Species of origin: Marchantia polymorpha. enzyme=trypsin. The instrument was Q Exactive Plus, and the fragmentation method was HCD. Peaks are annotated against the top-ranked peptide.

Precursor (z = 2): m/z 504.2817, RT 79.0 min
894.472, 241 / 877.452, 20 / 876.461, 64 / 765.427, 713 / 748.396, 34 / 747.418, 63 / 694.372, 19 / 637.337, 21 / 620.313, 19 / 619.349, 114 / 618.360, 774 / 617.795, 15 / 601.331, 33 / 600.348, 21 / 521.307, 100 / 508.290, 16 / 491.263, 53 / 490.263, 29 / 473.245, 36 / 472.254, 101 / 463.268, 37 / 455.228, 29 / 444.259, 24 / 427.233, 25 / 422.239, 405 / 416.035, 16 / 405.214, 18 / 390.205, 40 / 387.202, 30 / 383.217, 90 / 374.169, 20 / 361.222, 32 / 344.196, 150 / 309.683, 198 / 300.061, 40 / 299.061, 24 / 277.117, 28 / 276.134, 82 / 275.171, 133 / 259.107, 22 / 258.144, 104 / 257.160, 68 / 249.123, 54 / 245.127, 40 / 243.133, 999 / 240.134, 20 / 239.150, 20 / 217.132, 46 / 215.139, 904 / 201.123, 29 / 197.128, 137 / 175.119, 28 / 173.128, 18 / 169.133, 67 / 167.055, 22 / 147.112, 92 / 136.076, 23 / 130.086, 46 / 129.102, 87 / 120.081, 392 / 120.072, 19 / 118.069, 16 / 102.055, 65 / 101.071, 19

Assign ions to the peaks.
- y1, 147.112
- y2, 275.171
- y3, 422.239
- y4, 521.307
- y5, 618.360
- y5 2+, 309.683
- y6, 765.427
- y6 2+, 383.217
- y7, 894.472
- b2, 243.133
- b3, 390.205
- y1-H2O, 129.102
- y1-NH3, 130.086
- y2-H2O, 257.160
- y2-NH3, 258.144
- y3-NH3, 405.214
- y5-NH3, 601.331
- y6-NH3, 748.396
- y7-H2O, 876.461
- y7-NH3, 877.452
- a2, 215.139
- internal PV-CO, 169.133
- internal PV, 197.128
- internal FP-CO, 217.132
- internal FP, 245.127
- internal EF-CO, 249.123
- internal EF-H2O, 259.107
- internal FQ, 276.134
- internal EF, 277.117
- internal FPV, 344.196
- internal EFP, 374.169
- internal PVFQ, 472.254
- internal FPVF, 491.263
- Q immonium, 101.071
- E immonium, 102.055
- F immonium, 120.081

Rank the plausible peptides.
1. IEFPVFQK	very high

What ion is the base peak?
The ion at m/z 243.133 is b2, corresponding to the first 2 residues (IE), charge 1+.

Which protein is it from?
Lipoxygenase (AXG93_2381s1250, A0A176VNA9), residues 121 to 128; the same sequence is also encoded elsewhere (other genes: 1).

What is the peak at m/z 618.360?
Assignment for m/z 618.360: y5, i.e. the last 5 residues (PVFQK), charge 1+.

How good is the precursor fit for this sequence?
+0.1 ppm, based on a calculated m/z of 504.2817.